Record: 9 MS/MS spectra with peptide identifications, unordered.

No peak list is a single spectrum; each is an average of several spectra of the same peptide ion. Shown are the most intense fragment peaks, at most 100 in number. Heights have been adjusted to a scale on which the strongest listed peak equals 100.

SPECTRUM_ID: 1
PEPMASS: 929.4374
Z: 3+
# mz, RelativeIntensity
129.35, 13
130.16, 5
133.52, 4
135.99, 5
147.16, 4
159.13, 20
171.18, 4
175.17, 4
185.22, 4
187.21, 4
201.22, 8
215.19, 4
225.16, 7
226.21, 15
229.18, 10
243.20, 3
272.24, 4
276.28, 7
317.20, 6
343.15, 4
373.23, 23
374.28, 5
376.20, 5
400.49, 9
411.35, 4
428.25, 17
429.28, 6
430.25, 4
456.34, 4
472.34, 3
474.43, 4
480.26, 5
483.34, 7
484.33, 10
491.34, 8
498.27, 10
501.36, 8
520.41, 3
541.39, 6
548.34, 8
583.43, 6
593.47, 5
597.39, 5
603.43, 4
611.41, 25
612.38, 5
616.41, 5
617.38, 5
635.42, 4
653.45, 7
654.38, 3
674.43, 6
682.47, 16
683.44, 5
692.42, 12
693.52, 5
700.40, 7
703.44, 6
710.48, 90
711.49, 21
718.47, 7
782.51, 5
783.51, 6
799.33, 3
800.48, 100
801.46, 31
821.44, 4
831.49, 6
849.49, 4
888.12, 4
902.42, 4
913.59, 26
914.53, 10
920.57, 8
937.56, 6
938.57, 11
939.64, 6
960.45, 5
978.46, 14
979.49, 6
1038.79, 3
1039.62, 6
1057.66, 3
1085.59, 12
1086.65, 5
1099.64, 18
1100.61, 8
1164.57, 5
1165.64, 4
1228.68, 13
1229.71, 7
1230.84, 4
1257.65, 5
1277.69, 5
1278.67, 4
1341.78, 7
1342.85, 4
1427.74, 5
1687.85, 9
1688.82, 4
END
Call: HSSGEIVPMFN(deam)GSTLEWLPSDQPKE (99%)
PTMs: deamidation on N11
Chemical formula: C123H184N30O42S
Calculated monoisotopic mass: 2785.2905 Da
Stretches of unproven order: H1-S2, S3-G4, P8-M9, N11-G12, S13-T14, K24-E25
Annotation:
276.28 → y2
373.23 → y3
187.21 → y3++
501.36 → y4
616.41 → y5
703.44 → y6
800.48 → y7
913.59 → y8
1099.64 → y9
1228.68 → y10
1341.78 → y11
225.16 → b2
185.22 → b4++
498.27 → b5
611.41 → b6
710.48 → b7
938.57 → b9
1085.59 → b10
1257.65 → b12
1687.85 → b16
937.56 → b17++
483.34 → y4-H2O
484.33 → y4-NH3
782.51 → y7-H2O
480.26 → b5-H2O
692.42 → b7-H2O
920.57 → b9-H2O
1427.74 → b14-H2O
682.47 → a7
159.13 → imm W
374.28 → y3 13C
612.38 → b6 13C
693.52 → b7-H2O 13C
711.49 → b7 13C
801.46 → y7 13C
914.53 → y8 13C
939.64 → b9 13C
1086.65 → b10 13C
1100.61 → y9 13C
1229.71 → y10 13C
1342.85 → y11 13C
1688.82 → b16 13C

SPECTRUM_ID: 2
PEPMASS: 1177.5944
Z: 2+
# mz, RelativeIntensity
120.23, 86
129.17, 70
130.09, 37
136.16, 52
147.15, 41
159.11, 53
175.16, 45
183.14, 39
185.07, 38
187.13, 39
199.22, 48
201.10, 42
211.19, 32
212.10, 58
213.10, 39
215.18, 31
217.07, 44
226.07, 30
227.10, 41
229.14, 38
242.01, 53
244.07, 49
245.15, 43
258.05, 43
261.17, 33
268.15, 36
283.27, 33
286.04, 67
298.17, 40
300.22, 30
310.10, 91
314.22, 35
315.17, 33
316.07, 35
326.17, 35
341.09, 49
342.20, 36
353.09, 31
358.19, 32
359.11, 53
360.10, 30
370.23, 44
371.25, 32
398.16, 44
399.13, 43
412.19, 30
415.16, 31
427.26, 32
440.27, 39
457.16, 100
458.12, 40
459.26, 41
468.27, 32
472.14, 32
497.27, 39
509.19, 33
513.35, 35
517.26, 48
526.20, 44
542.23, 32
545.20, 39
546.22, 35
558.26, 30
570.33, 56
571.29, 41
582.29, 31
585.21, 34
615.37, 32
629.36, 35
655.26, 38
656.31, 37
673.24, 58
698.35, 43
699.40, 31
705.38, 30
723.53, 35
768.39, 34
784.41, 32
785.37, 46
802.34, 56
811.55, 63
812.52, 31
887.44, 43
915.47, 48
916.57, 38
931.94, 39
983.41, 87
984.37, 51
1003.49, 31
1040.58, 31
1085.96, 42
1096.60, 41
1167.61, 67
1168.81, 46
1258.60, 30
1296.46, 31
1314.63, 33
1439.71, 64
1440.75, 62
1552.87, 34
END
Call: FPNWQEIGSQAIGDLQIFYK (99%)
PTMs: none
Chemical formula: C111H160N26O31
Calculated monoisotopic mass: 2353.1743 Da
Stretches of unproven order: F1-N3, G8-Q10, G13-D14
Annotation:
147.15 → y1
310.10 → y2
457.16 → y3
570.33 → y4
698.35 → y5
811.55 → y6
983.41 → y8
1096.60 → y9
1167.61 → y10
1439.71 → y13
1552.87 → y14
359.11 → b3
545.20 → b4
673.24 → b5
802.34 → b6
915.47 → b7
1258.60 → b11
227.10 → b2-H2O
341.09 → b3-H2O
655.26 → b5-H2O
217.07 → a2
136.16 → imm Y
159.11 → imm W
458.12 → y3 13C
812.52 → y6 13C
984.37 → y8 13C
1440.75 → y13 13C

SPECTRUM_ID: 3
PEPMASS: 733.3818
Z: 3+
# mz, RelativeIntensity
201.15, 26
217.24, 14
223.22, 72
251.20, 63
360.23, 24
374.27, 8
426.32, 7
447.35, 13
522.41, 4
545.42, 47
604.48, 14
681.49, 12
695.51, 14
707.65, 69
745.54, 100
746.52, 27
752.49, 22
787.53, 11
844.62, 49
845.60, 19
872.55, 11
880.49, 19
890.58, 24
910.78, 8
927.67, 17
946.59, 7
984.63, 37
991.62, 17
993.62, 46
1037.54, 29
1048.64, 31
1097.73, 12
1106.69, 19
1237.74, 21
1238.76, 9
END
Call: HIPVIDGTGM(ox)LGM(ox)VSIGDVVR (90%)
PTMs: oxidation on M10 and oxidation on M13
Chemical formula: C94H160N26O30S2
Calculated monoisotopic mass: 2197.1235 Da
Stretches of unproven order: H1-I2, P3-V4, I5-G9, S15-I16, G17-R21
Annotation:
545.42 → y5
745.54 → y7
844.62 → y8
991.62 → y9
1048.64 → y10
251.20 → b2
447.35 → b4
890.58 → b9
1037.54 → b10
604.48 → b12++
872.55 → b9-H2O
223.22 → a2
746.52 → y7 13C
845.60 → y8 13C

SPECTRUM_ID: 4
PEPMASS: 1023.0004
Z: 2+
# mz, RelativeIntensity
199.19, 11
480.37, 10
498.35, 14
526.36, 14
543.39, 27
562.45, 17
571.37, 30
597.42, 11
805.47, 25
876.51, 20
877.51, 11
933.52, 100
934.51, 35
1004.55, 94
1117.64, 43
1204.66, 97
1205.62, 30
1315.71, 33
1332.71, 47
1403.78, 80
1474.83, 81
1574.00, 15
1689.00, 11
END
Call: GLWDVAAQSLAGAEDSELGR (99%)
PTMs: none
Chemical formula: C87H137N25O32
Calculated monoisotopic mass: 2043.9861 Da
Stretches of unproven order: G1-W3, E14-R20
Annotation:
805.47 → y7
876.51 → y8
933.52 → y9
1004.55 → y10
1117.64 → y11
1204.66 → y12
1332.71 → y13
1403.78 → y14
1474.83 → y15
1574.00 → y16
1689.00 → y17
571.37 → b5
1315.71 → y13-NH3
543.39 → a5 or y5-H2O
877.51 → y8 13C
934.51 → y9 13C
1205.62 → y12 13C

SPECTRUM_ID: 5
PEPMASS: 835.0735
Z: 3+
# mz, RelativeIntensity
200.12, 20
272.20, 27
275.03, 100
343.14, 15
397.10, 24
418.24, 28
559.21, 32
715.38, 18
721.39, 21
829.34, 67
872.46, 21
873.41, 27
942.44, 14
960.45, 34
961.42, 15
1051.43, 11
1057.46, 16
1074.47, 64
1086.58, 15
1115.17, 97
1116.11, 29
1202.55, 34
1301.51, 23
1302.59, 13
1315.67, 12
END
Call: HHSGDPEIDEALKNGEDAGLSLAK (90%)
PTMs: none
Chemical formula: C105H167N31O40
Calculated monoisotopic mass: 2502.1987 Da
Stretches of unproven order: S3-E7, D9-E10, G15-L20, S21-K24
Annotation:
418.24 → y4
960.45 → y10
1074.47 → y11
1202.55 → y12
1315.67 → y13
872.46 → y17++
1115.17 → y22++
275.03 → b2
873.41 → b8
559.21 → b10++
1301.51 → b12
715.38 → b13++
200.12 → y2-H2O
942.44 → y10-H2O
1057.46 → y11-NH3
829.34 → p-H2O+++
961.42 → y10 13C
1302.59 → b12 13C

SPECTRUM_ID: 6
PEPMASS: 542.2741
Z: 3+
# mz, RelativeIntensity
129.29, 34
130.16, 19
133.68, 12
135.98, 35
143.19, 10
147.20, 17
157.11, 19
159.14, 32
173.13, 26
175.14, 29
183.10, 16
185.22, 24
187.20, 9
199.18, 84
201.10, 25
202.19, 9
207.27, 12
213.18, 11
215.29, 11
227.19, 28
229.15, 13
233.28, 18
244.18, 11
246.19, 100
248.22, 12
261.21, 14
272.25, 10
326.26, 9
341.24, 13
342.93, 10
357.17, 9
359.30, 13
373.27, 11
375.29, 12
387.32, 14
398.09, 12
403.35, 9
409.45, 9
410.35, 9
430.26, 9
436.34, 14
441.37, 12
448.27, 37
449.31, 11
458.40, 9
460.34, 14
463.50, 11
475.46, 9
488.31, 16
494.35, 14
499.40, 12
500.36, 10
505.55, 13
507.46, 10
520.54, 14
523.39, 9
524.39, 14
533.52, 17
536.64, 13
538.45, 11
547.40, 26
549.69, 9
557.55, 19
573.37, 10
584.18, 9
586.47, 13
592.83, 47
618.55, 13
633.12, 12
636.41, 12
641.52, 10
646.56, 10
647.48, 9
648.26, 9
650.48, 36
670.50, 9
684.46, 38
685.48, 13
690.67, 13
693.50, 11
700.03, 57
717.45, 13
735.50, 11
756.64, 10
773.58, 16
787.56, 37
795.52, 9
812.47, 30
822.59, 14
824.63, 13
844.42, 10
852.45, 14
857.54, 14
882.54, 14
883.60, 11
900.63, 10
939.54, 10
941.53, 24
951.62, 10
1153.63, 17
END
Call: IIVDGWEQHVSDAR (99%)
PTMs: none
Chemical formula: C71H109N21O23
Calculated monoisotopic mass: 1623.8005 Da
Stretches of unproven order: G5-E7, Q8-H9
Annotation:
175.14 → y1
246.19 → y2
448.27 → y4
547.40 → y5
812.47 → y7
592.83 → y10++
650.48 → y11++
700.03 → y12++
756.64 → y13++
227.19 → b2
326.26 → b3
441.37 → b4
633.12 → b11++
229.15 → y2-NH3
430.26 → y4-H2O
199.18 → a2
684.46 → b6 or y6
941.53 → y8 or b8
536.64 → p-H2O+++
159.14 → imm W
449.31 → y4 13C

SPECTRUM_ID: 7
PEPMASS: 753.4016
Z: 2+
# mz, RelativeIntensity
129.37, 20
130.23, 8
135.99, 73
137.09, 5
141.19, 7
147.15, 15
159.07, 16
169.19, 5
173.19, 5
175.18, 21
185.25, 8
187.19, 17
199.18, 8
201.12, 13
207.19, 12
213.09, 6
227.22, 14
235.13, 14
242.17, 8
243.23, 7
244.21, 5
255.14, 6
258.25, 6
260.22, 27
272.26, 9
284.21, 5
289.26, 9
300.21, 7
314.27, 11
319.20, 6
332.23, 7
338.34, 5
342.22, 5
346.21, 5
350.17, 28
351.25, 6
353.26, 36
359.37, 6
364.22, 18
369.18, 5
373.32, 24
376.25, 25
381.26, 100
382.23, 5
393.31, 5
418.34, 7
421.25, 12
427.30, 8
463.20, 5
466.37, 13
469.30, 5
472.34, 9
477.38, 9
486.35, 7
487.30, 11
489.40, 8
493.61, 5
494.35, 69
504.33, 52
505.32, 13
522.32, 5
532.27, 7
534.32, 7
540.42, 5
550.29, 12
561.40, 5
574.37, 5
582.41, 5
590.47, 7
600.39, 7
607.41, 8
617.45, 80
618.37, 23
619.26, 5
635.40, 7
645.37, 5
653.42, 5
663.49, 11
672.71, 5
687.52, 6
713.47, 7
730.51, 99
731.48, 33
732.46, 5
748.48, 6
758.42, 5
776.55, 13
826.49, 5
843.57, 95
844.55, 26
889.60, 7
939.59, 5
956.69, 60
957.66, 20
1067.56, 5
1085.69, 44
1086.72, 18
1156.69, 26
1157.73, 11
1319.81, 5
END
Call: GEYAELLLIQSNR (99%)
PTMs: none
Chemical formula: C66H108N18O22
Calculated monoisotopic mass: 1504.7886 Da
Stretches of unproven order: G1-E2
Annotation:
175.18 → y1
289.26 → y2
376.25 → y3
504.33 → y4
617.45 → y5
730.51 → y6
843.57 → y7
956.69 → y8
1085.69 → y9
1156.69 → y10
1319.81 → y11
187.19 → b2
350.17 → b3
421.25 → b4
550.29 → b5
663.49 → b6
776.55 → b7
889.60 → b8
272.26 → y2-NH3
486.35 → y4-H2O
487.30 → y4-NH3
600.39 → y5-NH3
713.47 → y6-NH3
826.49 → y7-NH3
939.59 → y8-NH3
169.19 → b2-H2O
332.23 → b3-H2O
532.27 → b5-H2O
645.37 → b6-H2O
758.42 → b7-H2O
159.07 → a2
393.31 → a4
522.32 → a5
635.40 → a6
748.48 → a7
135.99 → imm Y
351.25 → b3 13C
505.32 → y4 13C
618.37 → y5 13C
731.48 → y6 13C
844.55 → y7 13C
957.66 → y8 13C
1086.72 → y9 13C
1157.73 → y10 13C

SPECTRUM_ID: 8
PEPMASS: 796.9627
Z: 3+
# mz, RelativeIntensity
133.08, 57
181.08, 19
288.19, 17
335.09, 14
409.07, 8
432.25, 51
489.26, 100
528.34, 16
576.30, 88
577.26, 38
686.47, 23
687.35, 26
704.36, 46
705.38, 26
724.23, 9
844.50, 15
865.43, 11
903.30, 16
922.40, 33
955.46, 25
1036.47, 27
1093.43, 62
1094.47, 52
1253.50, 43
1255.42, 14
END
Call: FGYC(cam)GTTDAYC(cam)GDGC(cam)QSGPC(cam)R (99%)
PTMs: carbamidomethylation on C4, carbamidomethylation on C11, carbamidomethylation on C15 and carbamidomethylation on C20
Chemical formula: C95H137N29O36S4
Calculated monoisotopic mass: 2387.8664 Da
Organism: Zea mays
Stretches of unproven order: F1-C4, G5-Y10, D13-C15, C20-R21
Annotation:
335.09 → y2
432.25 → y3
489.26 → y4
576.30 → y5
704.36 → y6
1036.47 → y9
1093.43 → y10
1253.50 → y11
528.34 → b4
687.35 → y6-NH3
922.40 → y17-H2O++
955.46 → b9-H2O
686.47 → b6 or y6-H2O
903.30 → y16++ or y8-H2O
577.26 → y5 13C
705.38 → y6 13C
1094.47 → y10 13C

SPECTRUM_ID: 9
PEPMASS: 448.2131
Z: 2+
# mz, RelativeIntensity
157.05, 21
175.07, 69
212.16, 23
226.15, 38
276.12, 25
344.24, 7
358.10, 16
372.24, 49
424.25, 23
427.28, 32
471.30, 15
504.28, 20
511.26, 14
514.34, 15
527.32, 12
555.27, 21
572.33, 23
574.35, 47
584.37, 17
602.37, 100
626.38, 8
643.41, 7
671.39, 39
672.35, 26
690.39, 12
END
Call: KNEMVSST (90%)
PTMs: none
Chemical formula: C35H62N10O15S
Calculated monoisotopic mass: 894.4117 Da
Organism: Zea mays
Stretches of unproven order: K1-E3, M4-V5, S6-T8
Annotation:
372.24 → b3
602.37 → b5
276.12 → y3-H2O
226.15 → b2-NH3
584.37 → b5-H2O
671.39 → b6-H2O
344.24 → a3

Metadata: Derived from Zea mays. How were the ions fragmented? By HCD. Fragment masses are of low resolution, good to about 0.5 m/z.